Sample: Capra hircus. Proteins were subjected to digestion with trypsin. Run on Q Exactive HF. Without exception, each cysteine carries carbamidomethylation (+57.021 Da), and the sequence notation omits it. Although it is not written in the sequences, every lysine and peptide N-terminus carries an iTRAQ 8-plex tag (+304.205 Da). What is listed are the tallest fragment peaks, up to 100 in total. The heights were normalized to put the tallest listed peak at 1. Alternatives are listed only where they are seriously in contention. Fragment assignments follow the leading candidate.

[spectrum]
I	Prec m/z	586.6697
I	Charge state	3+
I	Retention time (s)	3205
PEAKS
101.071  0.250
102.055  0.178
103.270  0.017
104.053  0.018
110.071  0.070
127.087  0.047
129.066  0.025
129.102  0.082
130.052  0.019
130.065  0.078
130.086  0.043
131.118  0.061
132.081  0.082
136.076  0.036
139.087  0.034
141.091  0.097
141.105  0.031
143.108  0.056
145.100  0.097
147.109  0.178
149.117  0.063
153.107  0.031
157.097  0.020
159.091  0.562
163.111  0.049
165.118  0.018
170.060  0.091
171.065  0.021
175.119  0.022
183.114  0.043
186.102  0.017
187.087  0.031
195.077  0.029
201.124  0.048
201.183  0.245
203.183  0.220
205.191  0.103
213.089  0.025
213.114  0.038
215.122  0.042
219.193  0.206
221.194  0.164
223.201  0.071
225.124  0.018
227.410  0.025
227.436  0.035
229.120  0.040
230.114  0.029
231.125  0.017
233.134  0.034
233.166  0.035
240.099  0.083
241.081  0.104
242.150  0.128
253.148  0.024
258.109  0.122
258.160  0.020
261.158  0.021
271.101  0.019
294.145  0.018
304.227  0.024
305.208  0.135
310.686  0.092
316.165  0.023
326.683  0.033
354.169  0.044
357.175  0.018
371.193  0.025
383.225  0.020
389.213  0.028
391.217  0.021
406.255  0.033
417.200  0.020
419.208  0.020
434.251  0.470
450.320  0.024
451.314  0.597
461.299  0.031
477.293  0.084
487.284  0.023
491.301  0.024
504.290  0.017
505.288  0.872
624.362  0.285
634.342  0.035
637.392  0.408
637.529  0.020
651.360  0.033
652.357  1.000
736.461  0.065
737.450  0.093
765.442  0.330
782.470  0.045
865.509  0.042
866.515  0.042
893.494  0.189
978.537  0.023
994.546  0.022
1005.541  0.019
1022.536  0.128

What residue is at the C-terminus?
Lysine, i.e. K.

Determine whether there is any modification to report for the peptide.
No, there is none to report.

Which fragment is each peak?
451.314 y(1) | 637.392 y(2) | 736.461 y(3) | 865.509 y(4) | 434.251 b(1) | 505.288 b(2) | 652.357 b(3) | 765.442 b(4) | 893.494 b(5) | 1022.536 b(6) | 310.686 y(2)-NH3++ | 487.284 b(2)-H2O | 634.342 b(3)-H2O | 406.255 a(1) | 477.293 a(2) | 624.362 a(3) | 994.546 a(6) | 242.150 int. LQ | 261.158 int. FL | 357.175 int. QEV | 389.213 int. FLQ | 101.071 Q immonium | 102.055 E immonium | 159.091 W immonium | 305.208 tag ion | 866.515 y(4) 13C

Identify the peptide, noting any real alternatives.
* EAFLQEVWK, 99%

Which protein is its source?
valine--tRNA ligase (A0A8C2S206), residues 410 to 418; number of other genes with the same peptide: 3.